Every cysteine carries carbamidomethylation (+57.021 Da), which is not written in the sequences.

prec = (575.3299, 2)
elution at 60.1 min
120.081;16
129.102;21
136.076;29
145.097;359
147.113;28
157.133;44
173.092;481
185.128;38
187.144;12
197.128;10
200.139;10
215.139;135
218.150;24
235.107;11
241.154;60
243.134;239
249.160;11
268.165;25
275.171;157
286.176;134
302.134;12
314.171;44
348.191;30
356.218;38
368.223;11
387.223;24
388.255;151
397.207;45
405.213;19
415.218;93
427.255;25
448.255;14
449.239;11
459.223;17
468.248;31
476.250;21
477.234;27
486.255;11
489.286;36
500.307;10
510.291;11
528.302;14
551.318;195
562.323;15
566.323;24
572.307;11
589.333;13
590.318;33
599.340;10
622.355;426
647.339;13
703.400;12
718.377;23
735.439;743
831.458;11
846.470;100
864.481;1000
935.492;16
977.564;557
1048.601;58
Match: TAIELAYLGAK - 99%
PTMs: none; Chemical formula: C53H88N12O16; Intensity explained: 94%; Backbone bonds with an ion: 10 of 10; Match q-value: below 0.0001; Measured neutral mass: 1148.645 Da; Order not fixed by the main ion series: none
Fragment matches:
- 129.10: y1-H2O
- 136.08: imm. Y
- 145.10: a2
- 147.11: y1
- 157.13: int. AI-CO
- 173.09: b2
- 185.13: int. AI
- 200.14: y2-H2O
- 215.14: int. IE-CO
- 218.15: y2
- 235.11: int. AY
- 243.13: int. IE
- 268.17: b3-H2O
- 275.17: y3
- 286.18: b3
- 314.17: int. AIE
- 348.19: int. LAY
- 356.22: int. IEL
- 368.22: y7²⁺
- 387.22: a4
- 388.26: y4
- 397.21: b4-H2O
- 405.21: int. AYLG
- 415.22: b4
- 427.26: int. AIEL
- 477.23: int. ELAY
- 489.29: y9²⁺
- 500.31: a5
- 510.29: b5-H2O
- 528.30: b5
- 551.32: y5
- 566.32: precursor-H2O²⁺
- 599.34: b6
- 622.36: y6
- 735.44: y7
- 846.47: y8-H2O
- 864.48: y8
- 977.56: y9
- 1048.60: y10

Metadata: Sample species: Homo sapiens. The study asks how the lysosomal protein TMEM55B coordinates cellular responses to oxidative stress. GFP-tagged TMEM55B (wild type or the PPXY-motif mutant P66A) was immunoprecipitated from U2OS cells treated with or without sodium arsenite, and the interactors and ubiquitination sites of TMEM55B were identified by mass spectrometry. Experimental condition: strain: U2OS; material: cells; genotype: overexpression of TMEM55B-GFP; extract: GFP immunoprecipitation, gel bands. The proteins had been digested by trypsin. Fragmentation: HCD; instrument: Orbitrap Fusion Lumos.